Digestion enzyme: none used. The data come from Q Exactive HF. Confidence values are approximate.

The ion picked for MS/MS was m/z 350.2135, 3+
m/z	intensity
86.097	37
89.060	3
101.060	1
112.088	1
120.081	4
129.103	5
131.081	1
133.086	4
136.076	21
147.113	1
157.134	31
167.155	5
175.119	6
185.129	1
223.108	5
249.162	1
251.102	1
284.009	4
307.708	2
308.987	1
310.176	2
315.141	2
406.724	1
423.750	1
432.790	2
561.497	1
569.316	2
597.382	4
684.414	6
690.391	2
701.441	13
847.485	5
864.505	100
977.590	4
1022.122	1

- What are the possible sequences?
  AIYSGLLRR, probability 0.99

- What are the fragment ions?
  y1 +R 175.119, y5++ 307.708, y6 +S 701.441, y7 +Y 864.505, y8 +I 977.590, b2 +AI 185.129, y5-NH3 597.382, y6-NH3 684.414, y7-NH3 847.485, y7-H2O++ 423.750, a2 157.134, int. YS-CO 223.108, int. YS 251.102, imm. L/I 86.097, imm. R-NH3 112.088, imm. Y 136.076

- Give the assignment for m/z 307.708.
  m/z: 307.708 | Ion: y5++ | Description: the last 5 residues (GLLRR), charge 2+

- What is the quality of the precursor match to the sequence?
  Taking 350.2136 as the calculated m/z, the error equals -0.2 ppm.